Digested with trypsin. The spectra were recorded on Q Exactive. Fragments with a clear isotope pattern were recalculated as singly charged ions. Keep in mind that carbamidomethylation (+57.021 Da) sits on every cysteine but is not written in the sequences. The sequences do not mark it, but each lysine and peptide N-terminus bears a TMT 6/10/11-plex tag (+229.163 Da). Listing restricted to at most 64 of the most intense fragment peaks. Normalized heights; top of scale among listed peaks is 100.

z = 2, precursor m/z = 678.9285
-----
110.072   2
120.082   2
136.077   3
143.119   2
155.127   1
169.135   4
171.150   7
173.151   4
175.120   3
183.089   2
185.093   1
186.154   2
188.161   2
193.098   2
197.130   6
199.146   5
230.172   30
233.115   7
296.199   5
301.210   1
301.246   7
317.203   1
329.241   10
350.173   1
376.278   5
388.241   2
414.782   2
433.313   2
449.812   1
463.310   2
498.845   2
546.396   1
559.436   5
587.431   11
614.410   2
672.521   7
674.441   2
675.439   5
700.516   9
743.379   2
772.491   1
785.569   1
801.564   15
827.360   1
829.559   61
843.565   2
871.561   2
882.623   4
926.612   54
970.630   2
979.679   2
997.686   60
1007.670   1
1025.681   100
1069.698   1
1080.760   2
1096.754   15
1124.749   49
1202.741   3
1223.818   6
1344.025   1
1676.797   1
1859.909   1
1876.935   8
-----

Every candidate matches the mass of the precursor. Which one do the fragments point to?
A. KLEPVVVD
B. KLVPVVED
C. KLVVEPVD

Result: A, KLEPVVVD. Number of matched b and y ions: 8 for A, 3 for B and 5 for C.

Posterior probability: 99%
Ions assigned:
233.115  y2
587.431  b1
700.516  b2
829.559  b3
926.612  b4
1025.681  b5
1124.749  b6
1223.818  b7
1007.670  b5-H2O
559.436  a1
672.521  a2
801.564  a3
997.686  a5
1096.754  a6
169.135  int PV-CO
171.150  int VV-CO
197.130  int PV
199.146  int VV
296.199  int PVV
230.172  cleaved tag